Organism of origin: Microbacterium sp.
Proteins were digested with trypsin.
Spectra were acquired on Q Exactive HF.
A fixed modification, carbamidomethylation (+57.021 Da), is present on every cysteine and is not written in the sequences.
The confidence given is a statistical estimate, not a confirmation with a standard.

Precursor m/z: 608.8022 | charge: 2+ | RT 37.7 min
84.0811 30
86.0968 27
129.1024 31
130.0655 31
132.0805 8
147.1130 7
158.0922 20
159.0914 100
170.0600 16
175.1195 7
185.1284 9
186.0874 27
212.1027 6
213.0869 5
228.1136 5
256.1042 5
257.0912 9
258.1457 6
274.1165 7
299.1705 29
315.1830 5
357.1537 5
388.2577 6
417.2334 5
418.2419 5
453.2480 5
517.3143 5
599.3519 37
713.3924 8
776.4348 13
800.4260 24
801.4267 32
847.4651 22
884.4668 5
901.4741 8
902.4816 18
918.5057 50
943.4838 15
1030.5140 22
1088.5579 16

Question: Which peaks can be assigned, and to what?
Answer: {"immonium W": 159.0914, "y(5)": 599.3519, "y(1)-H2O": 129.1024, "immonium K-NH3": 84.0811, "immonium L/I": 86.0968, "y(9)": 1030.5140, "y(8)": 943.4838, "y(6)": 713.3924, "b(2)": 274.1165, "y(1)": 147.1130, "y(2)-NH3": 258.1457, "y(3)": 388.2577, "b(3)-H2O": 357.1537, "internal PNLQ": 453.2480, "b(2)-H2O": 256.1042}

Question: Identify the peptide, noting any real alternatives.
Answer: WSTENPNLQK - 0.99
Further peaks fit a co-eluting peptide: NAIAASTAVTAAR [z=2] - y(1) 175.1195, b(2) 186.0874, b(3) 299.1705, y(4) 418.2419, y(9) 847.4651, y(10) 918.5057